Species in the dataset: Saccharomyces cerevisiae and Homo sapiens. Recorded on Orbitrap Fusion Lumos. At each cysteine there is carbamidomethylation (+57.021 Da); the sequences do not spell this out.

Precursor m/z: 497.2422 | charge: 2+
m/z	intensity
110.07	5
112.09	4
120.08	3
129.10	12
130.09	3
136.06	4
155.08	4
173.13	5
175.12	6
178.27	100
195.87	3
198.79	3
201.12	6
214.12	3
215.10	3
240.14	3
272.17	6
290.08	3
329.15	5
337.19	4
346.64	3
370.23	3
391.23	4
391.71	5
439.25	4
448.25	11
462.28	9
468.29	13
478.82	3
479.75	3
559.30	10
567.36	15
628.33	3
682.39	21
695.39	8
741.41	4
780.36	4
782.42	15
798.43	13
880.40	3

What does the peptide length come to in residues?
9 residues long.

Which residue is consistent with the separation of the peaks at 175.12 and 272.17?
The interval measures 97.05 and matches proline (P), residue mass 97.05.

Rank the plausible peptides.
GGVDVT[Phospho]LPR
Confidence: firm, 99%

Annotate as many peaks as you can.
  175.12 y1
  272.17 y2
  780.36 y6
  214.12 b3
  329.15 b4
  468.29 y4-H3PO4
  567.36 y5-H3PO4
  682.39 y6-H3PO4
  391.23 y7-H3PO4++
  112.09 imm R-NH3

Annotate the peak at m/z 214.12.
The ion at m/z 214.12 is b3, corresponding to the first 3 residues (GGV), charge 1+.